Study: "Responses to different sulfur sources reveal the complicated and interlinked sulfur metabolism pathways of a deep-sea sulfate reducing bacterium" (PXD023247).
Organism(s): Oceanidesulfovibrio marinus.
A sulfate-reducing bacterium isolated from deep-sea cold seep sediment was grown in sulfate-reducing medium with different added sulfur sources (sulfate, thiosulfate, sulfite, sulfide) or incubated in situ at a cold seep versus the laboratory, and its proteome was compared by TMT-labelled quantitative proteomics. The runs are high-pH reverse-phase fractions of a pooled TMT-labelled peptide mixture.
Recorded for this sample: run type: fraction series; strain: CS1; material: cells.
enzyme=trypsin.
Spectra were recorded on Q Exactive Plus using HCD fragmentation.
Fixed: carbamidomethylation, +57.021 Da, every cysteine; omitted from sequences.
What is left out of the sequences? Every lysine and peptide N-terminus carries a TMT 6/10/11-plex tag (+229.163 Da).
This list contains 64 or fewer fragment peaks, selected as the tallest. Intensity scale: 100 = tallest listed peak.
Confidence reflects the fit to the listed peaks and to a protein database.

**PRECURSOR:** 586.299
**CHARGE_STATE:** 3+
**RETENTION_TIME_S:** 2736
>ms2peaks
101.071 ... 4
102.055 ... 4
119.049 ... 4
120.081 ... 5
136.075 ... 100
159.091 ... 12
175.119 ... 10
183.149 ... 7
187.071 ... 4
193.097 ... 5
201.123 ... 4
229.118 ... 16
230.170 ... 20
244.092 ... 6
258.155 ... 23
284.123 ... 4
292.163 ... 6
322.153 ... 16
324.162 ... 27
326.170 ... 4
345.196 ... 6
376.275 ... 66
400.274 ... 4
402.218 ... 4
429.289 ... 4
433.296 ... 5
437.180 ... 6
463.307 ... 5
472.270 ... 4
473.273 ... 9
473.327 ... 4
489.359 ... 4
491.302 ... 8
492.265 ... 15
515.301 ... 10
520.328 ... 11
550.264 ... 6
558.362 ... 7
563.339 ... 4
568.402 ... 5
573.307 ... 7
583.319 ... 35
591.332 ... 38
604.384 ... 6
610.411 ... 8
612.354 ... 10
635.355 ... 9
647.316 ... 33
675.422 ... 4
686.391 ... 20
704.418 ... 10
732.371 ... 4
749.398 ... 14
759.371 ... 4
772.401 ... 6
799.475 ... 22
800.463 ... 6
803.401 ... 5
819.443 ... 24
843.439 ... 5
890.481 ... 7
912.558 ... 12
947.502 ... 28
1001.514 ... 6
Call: DFVIN(+0.98)AGYPLDM(+15.99)R [very high, 99%]
Modified residues: deamidation on N5 and oxidation on M12 | Formula: C76[13C]4H122N17[15N]O24S | Theoretical neutral mass: 1755.8705 Da | Share of listed intensity explained: 58% | Backbone bonds with an ion: 12 of 12 | Protein: sulfate adenylyltransferase (sat, A0A6P1ZKR7) | Organism: Oceanidesulfovibrio marinus | Neutral mass: 1755.875 Da | Order not fixed by the main ion series: none
Annotated peaks: 175.119 [y1+] | 322.153 [y2+] | 437.180 [y3+] | 550.264 [y4+] | 647.316 [y5+] | 324.162 [y5++] | 345.196 [b1+] | 492.265 [b2+] | 591.332 [b3+] | 704.418 [b4+] | 819.443 [b5+] | 890.481 [b6+] | 947.502 [b7+] | 258.155 [y2-CH4SO+] | 583.319 [y5-CH4SO+] | 292.163 [y5-CH4SO++] | 803.401 [y7-CH4SO+] | 563.339 [a3+] | 187.071 [N(+0.98)A internal] | 201.123 [IN(+0.98)-CO internal] | 229.118 [IN(+0.98) internal] | 244.092 [N(+0.98)AG internal] | 326.170 [PLD internal] | 120.081 [F immonium] | 136.075 [Y immonium] | 230.170 [intact tag]